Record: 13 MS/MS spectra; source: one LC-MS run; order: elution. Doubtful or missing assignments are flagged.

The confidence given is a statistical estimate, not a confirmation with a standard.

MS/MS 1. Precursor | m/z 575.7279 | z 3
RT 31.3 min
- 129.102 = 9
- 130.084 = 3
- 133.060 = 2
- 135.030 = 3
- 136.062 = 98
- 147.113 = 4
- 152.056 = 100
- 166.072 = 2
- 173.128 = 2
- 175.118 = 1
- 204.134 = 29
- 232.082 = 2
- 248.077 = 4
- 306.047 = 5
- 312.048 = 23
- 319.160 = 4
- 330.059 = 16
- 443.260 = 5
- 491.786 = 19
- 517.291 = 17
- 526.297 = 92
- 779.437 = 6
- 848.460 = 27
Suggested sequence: unknown

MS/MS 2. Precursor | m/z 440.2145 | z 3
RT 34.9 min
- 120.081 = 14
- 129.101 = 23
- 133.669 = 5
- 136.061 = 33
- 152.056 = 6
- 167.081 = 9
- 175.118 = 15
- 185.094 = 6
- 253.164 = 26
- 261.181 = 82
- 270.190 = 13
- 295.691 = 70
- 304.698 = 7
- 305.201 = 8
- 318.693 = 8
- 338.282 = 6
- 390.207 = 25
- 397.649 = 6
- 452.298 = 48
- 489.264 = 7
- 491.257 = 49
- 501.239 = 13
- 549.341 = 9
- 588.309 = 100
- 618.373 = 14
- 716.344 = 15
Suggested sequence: none found

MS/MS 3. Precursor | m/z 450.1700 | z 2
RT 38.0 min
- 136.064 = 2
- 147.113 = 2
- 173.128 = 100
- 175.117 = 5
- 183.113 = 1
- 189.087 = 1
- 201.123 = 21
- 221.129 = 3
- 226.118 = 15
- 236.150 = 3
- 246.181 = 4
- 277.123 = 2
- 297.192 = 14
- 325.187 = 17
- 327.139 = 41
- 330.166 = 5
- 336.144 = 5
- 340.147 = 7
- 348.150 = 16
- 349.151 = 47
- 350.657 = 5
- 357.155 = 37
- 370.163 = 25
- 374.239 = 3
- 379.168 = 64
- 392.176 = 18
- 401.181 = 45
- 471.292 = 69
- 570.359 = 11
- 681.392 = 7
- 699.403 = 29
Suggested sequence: unknown

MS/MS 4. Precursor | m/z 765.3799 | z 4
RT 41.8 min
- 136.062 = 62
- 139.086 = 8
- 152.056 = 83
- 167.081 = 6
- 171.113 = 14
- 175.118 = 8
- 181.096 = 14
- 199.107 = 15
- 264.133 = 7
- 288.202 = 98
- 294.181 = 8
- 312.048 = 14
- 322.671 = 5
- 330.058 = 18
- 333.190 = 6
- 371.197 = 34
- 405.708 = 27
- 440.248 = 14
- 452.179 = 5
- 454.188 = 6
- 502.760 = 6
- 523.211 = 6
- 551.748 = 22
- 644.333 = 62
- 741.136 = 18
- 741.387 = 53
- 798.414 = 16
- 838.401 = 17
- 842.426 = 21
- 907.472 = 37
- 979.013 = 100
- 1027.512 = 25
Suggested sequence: unassigned

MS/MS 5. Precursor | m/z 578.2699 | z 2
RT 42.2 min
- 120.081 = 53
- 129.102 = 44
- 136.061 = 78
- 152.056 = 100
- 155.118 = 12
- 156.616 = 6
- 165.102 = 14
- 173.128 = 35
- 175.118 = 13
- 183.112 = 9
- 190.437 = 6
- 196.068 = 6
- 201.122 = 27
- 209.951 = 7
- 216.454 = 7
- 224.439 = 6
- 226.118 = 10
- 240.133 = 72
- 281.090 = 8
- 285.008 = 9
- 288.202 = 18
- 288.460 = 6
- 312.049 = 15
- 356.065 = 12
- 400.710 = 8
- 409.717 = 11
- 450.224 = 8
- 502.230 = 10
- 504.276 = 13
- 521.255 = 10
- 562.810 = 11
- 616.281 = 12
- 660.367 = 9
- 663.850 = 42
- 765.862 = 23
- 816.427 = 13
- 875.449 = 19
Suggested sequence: no peptide assigned

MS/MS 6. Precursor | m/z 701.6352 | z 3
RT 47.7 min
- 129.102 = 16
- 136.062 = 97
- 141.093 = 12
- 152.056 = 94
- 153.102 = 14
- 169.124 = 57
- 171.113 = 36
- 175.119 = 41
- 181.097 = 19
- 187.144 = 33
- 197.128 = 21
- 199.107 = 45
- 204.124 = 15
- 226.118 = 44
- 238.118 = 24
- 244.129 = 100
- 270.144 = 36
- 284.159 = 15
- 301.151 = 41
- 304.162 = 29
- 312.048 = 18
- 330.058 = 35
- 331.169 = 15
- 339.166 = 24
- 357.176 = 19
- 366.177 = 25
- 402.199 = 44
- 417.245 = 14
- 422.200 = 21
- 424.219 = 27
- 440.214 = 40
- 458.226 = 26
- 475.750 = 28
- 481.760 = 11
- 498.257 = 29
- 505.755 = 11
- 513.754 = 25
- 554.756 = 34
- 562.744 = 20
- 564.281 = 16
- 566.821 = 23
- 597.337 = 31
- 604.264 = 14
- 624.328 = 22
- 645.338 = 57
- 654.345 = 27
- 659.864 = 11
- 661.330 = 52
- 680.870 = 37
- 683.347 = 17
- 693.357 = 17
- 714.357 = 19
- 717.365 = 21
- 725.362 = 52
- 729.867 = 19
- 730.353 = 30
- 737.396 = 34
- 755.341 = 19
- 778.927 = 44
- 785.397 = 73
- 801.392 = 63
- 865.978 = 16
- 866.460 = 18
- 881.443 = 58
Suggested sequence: TPASTPVSGT(ph)PQAS(ph)PM(ox)IER (confidence 85%); or TPASTPVS(ph)GTPQAS(ph)PM(ox)IER (confidence 10%)
The peaks do not settle the modification site.
Precursor error: +2.1 ppm
Cleavages seen: 11 of 18
Protein match: BAR/IMD domain-containing adapter protein 2-like 1 (BAIAP2L1, Q9UHR4)
Protein positions: 248-266
Protein's organism: Homo sapiens
Order not shown by the fragments: T1-P2, P6-V7, S8-T10, P11-S14
Peak identities (first sequence):
a2 171.113
y1 175.119
b2-18 181.097
b2 199.107
VSG-18 internal 226.118
VSG internal 244.129
b3 270.144
PVS internal 284.159
y2 304.162
y5^2+ 331.169
b4-18 339.166
b4 357.176
y3 417.245
b5-18 440.214
b5 458.226
y9-98^2+ 513.754
y9^2+ 562.744
y4 564.281
y5-64 597.337
y10-98^2+ 604.264
b7 654.345
y5 661.330
y6-98 730.353
y7-98 801.392
b10-98 881.443

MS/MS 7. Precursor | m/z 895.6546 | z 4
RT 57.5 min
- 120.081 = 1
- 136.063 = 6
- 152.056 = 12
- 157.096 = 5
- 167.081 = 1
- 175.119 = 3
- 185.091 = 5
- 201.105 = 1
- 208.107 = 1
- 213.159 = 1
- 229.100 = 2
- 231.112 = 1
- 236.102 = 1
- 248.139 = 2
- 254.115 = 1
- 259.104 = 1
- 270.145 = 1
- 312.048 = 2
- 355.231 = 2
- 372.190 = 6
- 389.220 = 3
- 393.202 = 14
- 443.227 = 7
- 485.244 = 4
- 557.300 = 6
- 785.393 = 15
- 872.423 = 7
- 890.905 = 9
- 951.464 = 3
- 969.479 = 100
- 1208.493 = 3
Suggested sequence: not identified

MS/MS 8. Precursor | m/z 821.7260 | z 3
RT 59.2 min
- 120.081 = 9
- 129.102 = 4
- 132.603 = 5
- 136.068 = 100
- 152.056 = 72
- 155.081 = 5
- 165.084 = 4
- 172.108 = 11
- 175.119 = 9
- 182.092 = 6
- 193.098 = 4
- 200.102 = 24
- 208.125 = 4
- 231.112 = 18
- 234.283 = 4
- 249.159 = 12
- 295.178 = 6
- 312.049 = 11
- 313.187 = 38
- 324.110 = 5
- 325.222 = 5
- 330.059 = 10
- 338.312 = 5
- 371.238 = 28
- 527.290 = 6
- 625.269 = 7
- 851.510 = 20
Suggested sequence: QALYLMFDTSQESPVKSS(ph)PVR (confidence 70%); or QALYLMFDTSQESPVKS(ph)SPVR (confidence 20%)
The peaks do not settle the modification site.
Protein match: Transforming acidic coiled-coil-containing protein 2 (TACC2, O95359)
Protein positions: 2545-2565
Protein's organism: Homo sapiens
Peak identities (first sequence):
F immonium 120.081
a2 172.108
y1 175.119
b2-18 182.092
b2 200.102
b3-18 295.178
b3 313.187
PVK internal 325.222
y3 371.238
y5-98 527.290
y5 625.269
y8-98 851.510

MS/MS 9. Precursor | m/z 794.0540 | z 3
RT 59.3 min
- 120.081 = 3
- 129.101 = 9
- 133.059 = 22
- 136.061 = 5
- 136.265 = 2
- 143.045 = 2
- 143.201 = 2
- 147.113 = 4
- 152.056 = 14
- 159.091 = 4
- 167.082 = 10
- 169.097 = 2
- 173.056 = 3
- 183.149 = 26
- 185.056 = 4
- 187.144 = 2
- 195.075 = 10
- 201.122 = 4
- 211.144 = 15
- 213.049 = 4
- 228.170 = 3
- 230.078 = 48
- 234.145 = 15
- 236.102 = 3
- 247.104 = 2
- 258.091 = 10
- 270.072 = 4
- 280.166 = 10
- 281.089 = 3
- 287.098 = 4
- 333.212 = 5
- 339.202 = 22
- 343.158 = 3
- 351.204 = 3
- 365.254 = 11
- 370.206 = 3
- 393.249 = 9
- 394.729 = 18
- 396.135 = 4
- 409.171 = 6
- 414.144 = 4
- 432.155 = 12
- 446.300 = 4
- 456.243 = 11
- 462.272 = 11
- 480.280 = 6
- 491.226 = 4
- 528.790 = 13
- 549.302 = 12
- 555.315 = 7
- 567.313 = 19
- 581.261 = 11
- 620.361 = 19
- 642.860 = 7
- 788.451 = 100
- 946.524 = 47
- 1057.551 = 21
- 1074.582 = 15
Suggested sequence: IS(ph)PLSSPC(cam)SSPLQGTPASSLVSK (confidence 90%)
Precursor error: +0.4 ppm
Cleavages seen: 11 of 22
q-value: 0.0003
Protein match: cGMP-inhibited 3',5'-cyclic phosphodiesterase 3A (PDE3A, Q14432)
Protein positions: 519-541
Protein's organism: Homo sapiens
Order not shown by the fragments: I1-S2, P3-L4, S5-S10, P11-L12, G14-T15, P16-A17
Peak identities:
y1-18 129.101
y1 147.113
PA internal 169.097
PL-28 internal 183.149
LS internal 201.122
PL internal 211.144
y2 234.145
PC(cam) internal 258.091
b3-98 280.166
b2 281.089
y3 333.212
PLQ internal 339.202
b4-98 393.249
y8^2+ 394.729
SSPC(cam) internal 432.155
y4 446.300
PASSL internal 456.243
b5-98 480.280
b4 491.226
y11-18^2+ 528.790
PASSLV internal 555.315
b6-98 567.313
y6 620.361
y13^2+ 642.860
y8 788.451
y10 946.524
y11-17 1057.551
y11 1074.582

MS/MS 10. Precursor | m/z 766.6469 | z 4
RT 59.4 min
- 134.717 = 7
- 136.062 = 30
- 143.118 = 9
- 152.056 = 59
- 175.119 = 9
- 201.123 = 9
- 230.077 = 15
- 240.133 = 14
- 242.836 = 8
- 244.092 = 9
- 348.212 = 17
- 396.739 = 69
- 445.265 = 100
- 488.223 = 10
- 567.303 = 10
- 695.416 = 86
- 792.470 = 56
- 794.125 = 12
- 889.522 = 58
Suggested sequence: LSGINEIPRPFS(ph)PPVTSNTSPPPAAPLAR (confidence 35%); or LSGINEIPRPFSPPVTSNTS(ph)PPPAAPLAR (confidence 10%)
The peaks do not settle the modification site.
Peak identities (first sequence):
y1 175.119
b2 201.123
b3-18 240.133
NE internal 244.092
y7^2+ 348.212
y8^2+ 396.739
y9^2+ 445.265
y7 695.416
y8 792.470
y9 889.522

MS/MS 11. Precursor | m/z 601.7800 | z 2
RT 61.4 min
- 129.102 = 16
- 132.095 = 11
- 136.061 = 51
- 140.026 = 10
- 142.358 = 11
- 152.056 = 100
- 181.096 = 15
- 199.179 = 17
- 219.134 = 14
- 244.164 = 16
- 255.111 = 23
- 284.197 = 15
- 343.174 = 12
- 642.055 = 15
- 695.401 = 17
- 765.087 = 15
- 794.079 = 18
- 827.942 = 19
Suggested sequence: KPETY(ph)LM(ox)PK (confidence 20%); or KPET(ph)YLM(ox)PK (confidence 10%)
The peaks do not settle the modification site.
Peak identities (first sequence):
y1-18 129.102
y2 244.164

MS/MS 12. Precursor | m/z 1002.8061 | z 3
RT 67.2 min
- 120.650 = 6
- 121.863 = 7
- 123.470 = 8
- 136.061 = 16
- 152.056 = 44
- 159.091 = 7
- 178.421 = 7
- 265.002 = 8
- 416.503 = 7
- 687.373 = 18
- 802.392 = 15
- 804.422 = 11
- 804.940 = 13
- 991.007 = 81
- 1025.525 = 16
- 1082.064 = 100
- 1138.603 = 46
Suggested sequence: GSMNNELLS(ph)PEFGPVRDPLADGVEGLGR (confidence 90%)
Precursor error: +0.4 ppm
Cleavages seen: 4 of 27
Protein match: Membrane-associated phosphatidylinositol transfer protein 1 (PITPNM1, O00562)
Protein positions: 592-619
Protein's organism: Homo sapiens
Order not shown by the fragments: G1-S9, P10-F12, G13-A20, G22-R28
Peak identities:
y7 687.373
y8 802.392
y16^2+ 804.422
y19^2+ 991.007
y20-98^2+ 1025.525
y21-98^2+ 1082.064
y22-98^2+ 1138.603

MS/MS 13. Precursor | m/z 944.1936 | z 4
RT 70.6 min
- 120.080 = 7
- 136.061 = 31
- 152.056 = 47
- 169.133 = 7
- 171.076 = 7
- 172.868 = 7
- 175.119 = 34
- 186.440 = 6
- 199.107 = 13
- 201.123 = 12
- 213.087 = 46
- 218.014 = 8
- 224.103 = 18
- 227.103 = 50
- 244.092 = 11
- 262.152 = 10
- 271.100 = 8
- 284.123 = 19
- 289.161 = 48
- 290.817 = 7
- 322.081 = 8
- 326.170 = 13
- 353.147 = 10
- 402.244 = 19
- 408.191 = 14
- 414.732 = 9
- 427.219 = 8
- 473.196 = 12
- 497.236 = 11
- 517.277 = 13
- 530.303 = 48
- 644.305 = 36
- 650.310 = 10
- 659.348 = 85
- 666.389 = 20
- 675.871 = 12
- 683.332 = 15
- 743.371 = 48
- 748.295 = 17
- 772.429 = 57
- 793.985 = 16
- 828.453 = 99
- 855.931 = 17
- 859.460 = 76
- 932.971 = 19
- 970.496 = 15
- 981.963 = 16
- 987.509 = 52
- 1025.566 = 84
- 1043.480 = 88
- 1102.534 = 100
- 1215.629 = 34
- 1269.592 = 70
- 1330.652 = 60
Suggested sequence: unidentified

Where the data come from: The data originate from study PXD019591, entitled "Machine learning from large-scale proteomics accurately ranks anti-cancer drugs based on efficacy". The biological source of the sample is Homo sapiens. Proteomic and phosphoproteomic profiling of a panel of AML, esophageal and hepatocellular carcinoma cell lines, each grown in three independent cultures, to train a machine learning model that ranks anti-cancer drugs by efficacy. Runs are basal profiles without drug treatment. Sample details: material: cancer cell line. The digestion used trypsin. Instrument used: Q Exactive Plus.